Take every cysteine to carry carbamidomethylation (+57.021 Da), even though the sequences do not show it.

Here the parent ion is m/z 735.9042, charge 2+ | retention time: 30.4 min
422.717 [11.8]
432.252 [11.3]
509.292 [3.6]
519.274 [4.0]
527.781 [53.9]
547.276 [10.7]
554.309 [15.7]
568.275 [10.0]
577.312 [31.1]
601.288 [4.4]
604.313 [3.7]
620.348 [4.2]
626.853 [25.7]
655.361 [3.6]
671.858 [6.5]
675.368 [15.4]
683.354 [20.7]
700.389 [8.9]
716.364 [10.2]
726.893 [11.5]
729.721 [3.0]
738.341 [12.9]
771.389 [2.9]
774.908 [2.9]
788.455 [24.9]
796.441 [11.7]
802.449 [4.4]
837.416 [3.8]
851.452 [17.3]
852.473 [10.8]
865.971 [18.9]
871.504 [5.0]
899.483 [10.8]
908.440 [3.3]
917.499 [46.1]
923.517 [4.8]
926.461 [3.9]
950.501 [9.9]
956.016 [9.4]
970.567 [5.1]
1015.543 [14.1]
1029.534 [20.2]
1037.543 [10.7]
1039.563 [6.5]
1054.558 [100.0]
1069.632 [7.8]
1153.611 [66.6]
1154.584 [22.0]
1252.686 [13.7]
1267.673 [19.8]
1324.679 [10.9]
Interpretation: AFVVHELKDDLGK - 99%
Modified residues: none
Theoretical neutral mass: 1469.7878 Da
Explained intensity: 72%
Fragment matches: 1054.558 y(9)+, 1153.611 y(10)+, 527.781 y(9)++, 917.499 y(8)+, 577.312 y(10)++, 626.853 y(11)++, 788.455 y(7)+, 1154.584 b(10)+, 683.354 b(6)+, 1267.673 b(11)+, 554.309 b(5)+, 675.368 y(6)+, 1252.686 y(11)+, 796.441 b(7)+, 726.893 precursor-H2O++, 432.252 y(4)+, 1324.679 b(12)+, 899.483 y(8)-H2O+, 547.276 y(5)+, 1037.543 y(9)-NH3+, 700.389 y(12)++, 1039.563 b(9)+, 519.274 y(9)-NH3++, 655.361 a(6)+

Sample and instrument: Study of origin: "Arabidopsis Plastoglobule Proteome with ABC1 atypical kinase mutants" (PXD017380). The origin of the sample is Arabidopsis thaliana. Sample conditions: strain: Col-0; time: 2.5 weeks growth; medium: soil, 16 hour photoperiod. For digestion, trypsin was used. The instrument was Q Exactive.